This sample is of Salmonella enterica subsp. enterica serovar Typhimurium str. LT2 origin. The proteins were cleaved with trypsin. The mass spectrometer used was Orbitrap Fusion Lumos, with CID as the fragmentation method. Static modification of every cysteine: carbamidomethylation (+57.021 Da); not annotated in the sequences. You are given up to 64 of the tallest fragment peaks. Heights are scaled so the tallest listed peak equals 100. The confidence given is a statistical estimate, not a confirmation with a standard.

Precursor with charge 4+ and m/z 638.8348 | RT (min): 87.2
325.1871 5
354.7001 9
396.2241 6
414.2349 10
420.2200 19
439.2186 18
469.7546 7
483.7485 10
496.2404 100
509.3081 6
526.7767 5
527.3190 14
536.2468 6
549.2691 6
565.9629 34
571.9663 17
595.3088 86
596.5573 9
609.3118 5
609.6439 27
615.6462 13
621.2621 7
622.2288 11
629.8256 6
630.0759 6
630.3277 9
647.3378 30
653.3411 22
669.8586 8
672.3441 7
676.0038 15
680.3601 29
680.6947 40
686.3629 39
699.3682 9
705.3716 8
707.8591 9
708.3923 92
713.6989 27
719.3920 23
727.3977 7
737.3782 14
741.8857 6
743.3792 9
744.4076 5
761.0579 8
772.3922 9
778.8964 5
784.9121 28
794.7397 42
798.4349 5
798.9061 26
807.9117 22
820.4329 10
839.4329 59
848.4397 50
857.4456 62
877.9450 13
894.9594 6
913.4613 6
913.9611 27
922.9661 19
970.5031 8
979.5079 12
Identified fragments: 439.2186 -> y3, 496.2404 -> y4, 595.3088 -> y5, 708.3923 -> y6, 354.7001 -> y6²⁺, 839.4329 -> y7, 420.2200 -> y7²⁺, 469.7546 -> y8²⁺, 526.7767 -> y9²⁺, 669.8586 -> y12²⁺, 719.3920 -> y13²⁺, 784.9121 -> y14²⁺, 820.4329 -> y15²⁺, 877.9450 -> y16²⁺, 609.3118 -> y17³⁺, 676.0038 -> y19³⁺, 713.6989 -> y20³⁺, 737.3782 -> y21³⁺, 761.0579 -> y22³⁺, 794.7397 -> y23³⁺, 414.2349 -> b5, 527.3190 -> b6, 727.3977 -> b8, 798.4349 -> b9, 913.4613 -> b10, 807.9117 -> b17²⁺, 857.4456 -> b18²⁺, 922.9661 -> b19²⁺, 979.5079 -> b20²⁺, 325.1871 -> b4-H2O, 396.2241 -> b5-H2O, 509.3081 -> b6-H2O, 741.8857 -> b16-H2O²⁺, 798.9061 -> b17-H2O²⁺, 848.4397 -> b18-H2O²⁺, 913.9611 -> b19-H2O²⁺, 970.5031 -> b20-H2O²⁺
Call: GLTAAIEAADAMVKSANVMLVGYEK (confidence 99%)
PTMs: none
Monoisotopic mass: 2551.3026 Da
Share of listed intensity explained: 69%
Bond coverage: 18 of 24
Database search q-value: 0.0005
Residues whose order the peaks leave open: G1-L2, E7-A8, K14-A16, Y23-K25